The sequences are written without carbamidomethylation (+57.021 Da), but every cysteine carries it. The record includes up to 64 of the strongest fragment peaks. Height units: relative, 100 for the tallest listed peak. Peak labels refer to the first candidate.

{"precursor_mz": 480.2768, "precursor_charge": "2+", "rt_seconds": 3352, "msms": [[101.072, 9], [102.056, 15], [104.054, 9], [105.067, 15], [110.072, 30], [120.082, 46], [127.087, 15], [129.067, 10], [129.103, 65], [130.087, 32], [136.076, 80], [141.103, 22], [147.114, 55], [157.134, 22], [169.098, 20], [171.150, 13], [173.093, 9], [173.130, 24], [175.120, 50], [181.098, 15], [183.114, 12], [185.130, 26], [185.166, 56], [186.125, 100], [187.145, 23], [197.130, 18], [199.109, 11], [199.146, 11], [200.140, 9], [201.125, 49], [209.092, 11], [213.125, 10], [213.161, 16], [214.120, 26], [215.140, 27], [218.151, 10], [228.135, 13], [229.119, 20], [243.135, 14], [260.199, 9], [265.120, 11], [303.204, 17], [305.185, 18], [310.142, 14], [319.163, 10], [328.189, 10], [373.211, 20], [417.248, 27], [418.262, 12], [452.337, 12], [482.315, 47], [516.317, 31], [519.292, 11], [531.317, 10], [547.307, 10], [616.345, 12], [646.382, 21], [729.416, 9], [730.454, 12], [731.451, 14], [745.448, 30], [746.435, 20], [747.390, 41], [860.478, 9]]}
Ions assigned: 147.114 y1; 303.204 y3; 747.390 y7; 860.478 y8; 213.161 b2; 129.103 y1-H2O; 130.087 y1-NH3; 185.166 a2; 102.056 immonium E
Suggested sequence: VLSIEDGVK 90%
Mods: none; Precursor neutral mass: 958.539 Da; Order not shown by the fragments: S3-D6, G7-V8

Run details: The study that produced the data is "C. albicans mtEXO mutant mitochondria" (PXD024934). The sample derives from Candida albicans. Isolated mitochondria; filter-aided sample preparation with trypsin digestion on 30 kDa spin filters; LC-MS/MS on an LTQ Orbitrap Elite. Conditions of this sample: material: isolated mitochondria; extract: FASP trypsin digest. Cleaved with trypsin. The measurements used LTQ Orbitrap Elite as the mass spectrometer and HCD for fragmentation.